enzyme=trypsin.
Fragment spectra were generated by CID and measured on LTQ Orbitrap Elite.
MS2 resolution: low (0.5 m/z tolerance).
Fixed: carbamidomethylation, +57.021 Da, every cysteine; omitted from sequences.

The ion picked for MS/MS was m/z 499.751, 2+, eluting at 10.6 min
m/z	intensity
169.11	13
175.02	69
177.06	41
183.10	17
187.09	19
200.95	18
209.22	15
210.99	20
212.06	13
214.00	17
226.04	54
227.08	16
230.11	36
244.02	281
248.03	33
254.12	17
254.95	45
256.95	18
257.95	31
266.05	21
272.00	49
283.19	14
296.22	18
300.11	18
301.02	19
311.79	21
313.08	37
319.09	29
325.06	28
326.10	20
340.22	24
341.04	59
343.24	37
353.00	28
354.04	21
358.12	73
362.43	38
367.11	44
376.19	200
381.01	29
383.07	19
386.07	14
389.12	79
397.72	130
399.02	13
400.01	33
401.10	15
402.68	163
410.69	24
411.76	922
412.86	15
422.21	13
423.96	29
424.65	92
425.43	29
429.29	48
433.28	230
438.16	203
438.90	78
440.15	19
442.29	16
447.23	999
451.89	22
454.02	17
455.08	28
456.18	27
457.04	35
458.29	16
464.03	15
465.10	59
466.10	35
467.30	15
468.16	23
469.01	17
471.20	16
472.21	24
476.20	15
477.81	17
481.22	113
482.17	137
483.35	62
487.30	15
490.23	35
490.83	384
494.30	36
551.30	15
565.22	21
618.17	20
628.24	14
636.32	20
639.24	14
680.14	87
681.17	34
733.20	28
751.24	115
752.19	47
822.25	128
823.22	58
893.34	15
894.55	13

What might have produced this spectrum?
HKDLGEAAAS
Reliability: 0.99

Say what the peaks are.
177.06 → y2+
266.05 → b2+
319.09 → y4+
353.00 → a3+
376.19 → b7++
381.01 → b3+
411.76 → b8++
447.23 → b9++
490.83 → prec-H2O++
494.30 → b4+
680.14 → b6+
681.17 → b6+ isotope
751.24 → b7+
752.19 → b7+ isotope
822.25 → b8+
823.22 → b8+ isotope

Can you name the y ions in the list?
y2 and y4.